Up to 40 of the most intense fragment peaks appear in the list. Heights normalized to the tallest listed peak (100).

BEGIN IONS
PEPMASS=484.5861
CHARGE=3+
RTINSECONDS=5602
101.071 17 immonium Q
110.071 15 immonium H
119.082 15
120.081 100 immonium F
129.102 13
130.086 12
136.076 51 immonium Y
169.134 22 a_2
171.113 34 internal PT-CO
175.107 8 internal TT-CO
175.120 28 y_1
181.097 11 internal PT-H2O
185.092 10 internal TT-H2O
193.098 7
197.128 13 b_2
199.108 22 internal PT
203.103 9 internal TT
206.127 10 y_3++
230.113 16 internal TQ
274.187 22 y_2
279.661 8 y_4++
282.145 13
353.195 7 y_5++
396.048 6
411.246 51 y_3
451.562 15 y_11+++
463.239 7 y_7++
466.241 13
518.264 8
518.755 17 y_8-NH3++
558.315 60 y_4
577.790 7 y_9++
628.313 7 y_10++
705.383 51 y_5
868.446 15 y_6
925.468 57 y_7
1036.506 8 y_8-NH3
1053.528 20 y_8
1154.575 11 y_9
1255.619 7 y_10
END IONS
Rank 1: VPTTQGYFFHVR
Confidence: very strong
Modifications: none
Cleavages seen: 11 of 11

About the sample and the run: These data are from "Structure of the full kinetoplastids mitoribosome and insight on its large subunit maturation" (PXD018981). Species in the dataset: Leishmania tarentolae and Trypanosoma cruzi cruzi. Proteolysis was carried out with trypsin. Tandem mass spectra were obtained on Q Exactive.